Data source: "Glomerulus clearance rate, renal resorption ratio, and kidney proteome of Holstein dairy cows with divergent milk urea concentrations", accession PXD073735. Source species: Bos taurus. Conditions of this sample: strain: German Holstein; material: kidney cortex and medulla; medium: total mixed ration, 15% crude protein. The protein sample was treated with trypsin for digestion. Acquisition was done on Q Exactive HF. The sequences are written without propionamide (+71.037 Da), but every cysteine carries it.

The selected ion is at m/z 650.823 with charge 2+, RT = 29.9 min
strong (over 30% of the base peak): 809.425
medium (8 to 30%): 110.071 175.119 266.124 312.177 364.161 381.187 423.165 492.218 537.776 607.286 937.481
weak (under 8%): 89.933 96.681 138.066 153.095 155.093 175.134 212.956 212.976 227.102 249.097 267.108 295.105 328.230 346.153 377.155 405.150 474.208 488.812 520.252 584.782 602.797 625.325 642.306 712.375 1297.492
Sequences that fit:
1) PEHQPSALEHR | 0.99
Molecular formula: C55H85N19O18; Theoretical neutral mass: 1299.6320 Da; Intensity explained: 74%; Bond coverage: 6 of 10; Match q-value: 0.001; Protein: Catalase (CAT, P00432); Taxon: Bos taurus; Neutral mass: 1299.631 Da; Peptide ends: one end was not made by the enzyme; Residues the ladder does not order: P1-E2, S6-E9
Peak annotations:
H immonium: 110.071
y1: 175.119
b2: 227.102
EH-18 internal: 249.097
HQ internal: 266.124
EH internal: 267.108
y2: 312.177
b3-18: 346.153
b3: 364.161
b4-18: 474.208
b4: 492.218
y9^2: 537.776
prec-17^2: 642.306
y6: 712.375
y7: 809.425
y8: 937.481